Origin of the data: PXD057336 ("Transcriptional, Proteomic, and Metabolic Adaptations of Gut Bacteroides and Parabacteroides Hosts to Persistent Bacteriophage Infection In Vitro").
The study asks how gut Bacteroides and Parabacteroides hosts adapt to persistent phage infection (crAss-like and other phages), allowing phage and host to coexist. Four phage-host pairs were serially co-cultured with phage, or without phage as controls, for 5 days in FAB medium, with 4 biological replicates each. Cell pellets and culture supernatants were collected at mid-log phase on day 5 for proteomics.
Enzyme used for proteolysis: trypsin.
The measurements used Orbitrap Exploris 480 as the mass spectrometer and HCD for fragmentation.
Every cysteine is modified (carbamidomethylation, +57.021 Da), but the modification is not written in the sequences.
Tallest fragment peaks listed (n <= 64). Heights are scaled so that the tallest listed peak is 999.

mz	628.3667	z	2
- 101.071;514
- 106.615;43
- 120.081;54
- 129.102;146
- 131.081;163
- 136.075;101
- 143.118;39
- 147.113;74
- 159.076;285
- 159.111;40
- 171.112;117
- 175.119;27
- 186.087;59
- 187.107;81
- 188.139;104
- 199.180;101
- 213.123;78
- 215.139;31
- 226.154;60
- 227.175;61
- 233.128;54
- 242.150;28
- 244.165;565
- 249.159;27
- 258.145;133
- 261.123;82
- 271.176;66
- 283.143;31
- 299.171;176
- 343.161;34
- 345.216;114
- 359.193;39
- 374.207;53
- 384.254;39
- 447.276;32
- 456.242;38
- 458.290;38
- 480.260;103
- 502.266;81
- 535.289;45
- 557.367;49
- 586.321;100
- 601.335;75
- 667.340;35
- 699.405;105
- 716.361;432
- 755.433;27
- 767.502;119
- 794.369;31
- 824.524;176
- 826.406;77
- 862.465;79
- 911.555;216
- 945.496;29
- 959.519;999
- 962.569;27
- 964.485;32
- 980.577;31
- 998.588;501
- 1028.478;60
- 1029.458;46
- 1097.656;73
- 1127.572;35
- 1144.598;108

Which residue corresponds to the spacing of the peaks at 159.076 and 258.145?
Gap 99.069: valine (V), residue mass 99.068.

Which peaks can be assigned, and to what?
m/z 147.113: y1 +K
m/z 244.165: y2 +P
m/z 345.216: y3 +T
m/z 557.367: y5 +VI
m/z 767.502: y7 +PI
m/z 384.254: y7 2+
m/z 824.524: y8 +G
m/z 911.555: y9 +S
m/z 998.588: y10 +S
m/z 1097.656: y11 +V
m/z 159.076: b2 +SA
m/z 258.145: b3 +V
m/z 129.102: y1-H2O
m/z 226.154: y2-H2O
m/z 447.276: y9-H2O 2+
m/z 980.577: y10-H2O
m/z 131.081: a2

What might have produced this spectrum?
SAVSSGPIVITPK
Est. probability: 99%
Other possibilities: none close
Probable co-eluting peptide: IGQPYIQVDPK, 2+, precursor 629.34. Ions: b2 171.112, b3 299.171, y3 359.193, y5 586.321, y6 699.405, y7 862.465, y8 959.519, y10 1144.598